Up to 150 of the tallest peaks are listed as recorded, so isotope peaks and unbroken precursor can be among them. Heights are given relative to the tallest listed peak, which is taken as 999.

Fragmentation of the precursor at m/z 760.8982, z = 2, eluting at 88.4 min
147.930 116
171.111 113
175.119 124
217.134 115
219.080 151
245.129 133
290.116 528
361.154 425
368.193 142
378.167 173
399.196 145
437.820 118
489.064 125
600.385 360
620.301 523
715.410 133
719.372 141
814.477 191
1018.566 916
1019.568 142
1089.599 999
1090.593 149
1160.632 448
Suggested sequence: AAM[Oxidation]AAAGFVDVQVVR
Confidence: 0.99
Theoretical neutral mass: 1519.7817 Da; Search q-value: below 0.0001; From protein: Methyltransferase domain-containing protein (CHLRE_01g029000v5, A0A2K3E6R5); Residues: 167-181; Observed mass: 1519.782 Da; Stretches of unproven order: A1-M3, G7-F8, V11-V14
Labelled peaks:
mz,ion
175.119,y1 +R
600.385,y5
715.410,y6 +D
814.477,y7 +V
1018.566,y9 +GF
1089.599,y10 +A
1160.632,y11 +A
290.116,b3 +AAM[Oxidation]
361.154,b4 +A
368.193,b5-CH4SO
219.080,internal AM[Oxidation]
1019.568,y9 isotope
1090.593,y10 isotope

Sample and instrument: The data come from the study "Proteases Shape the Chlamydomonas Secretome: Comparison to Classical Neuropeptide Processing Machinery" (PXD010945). Sample: Chlamydomonas reinhardtii. Sample details: material: soluble secretome of mating gametes; extract: SDS-PAGE gel slice, tryptic digest. Cleaved with trypsin. Source instrument: Orbitrap Fusion.